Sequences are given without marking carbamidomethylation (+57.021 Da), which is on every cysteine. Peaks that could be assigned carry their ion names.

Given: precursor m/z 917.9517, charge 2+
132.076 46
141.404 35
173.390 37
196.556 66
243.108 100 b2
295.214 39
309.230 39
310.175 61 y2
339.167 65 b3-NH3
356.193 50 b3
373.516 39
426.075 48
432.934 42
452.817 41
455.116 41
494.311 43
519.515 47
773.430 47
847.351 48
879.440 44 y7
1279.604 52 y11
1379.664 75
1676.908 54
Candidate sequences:
  NQLTVAEAEHFDAVYK | 90%
Mass error: -0.5 ppm; Share of listed intensity explained: 32%; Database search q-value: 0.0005; From protein: Sulfotransferase (LOC115570925, A0A671VI54); Species: Sparus aurata; Residues whose order the peaks leave open: N1-Q2, T4-V5, A6-E9, H10-V14, Y15-K16

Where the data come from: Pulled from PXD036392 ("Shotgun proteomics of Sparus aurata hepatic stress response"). Sample origin: Sparus aurata. Conditions of this sample: material: liver; trial: net handling; time: 45 days. The protease here was trypsin. Tandem mass spectra were obtained on Q Exactive.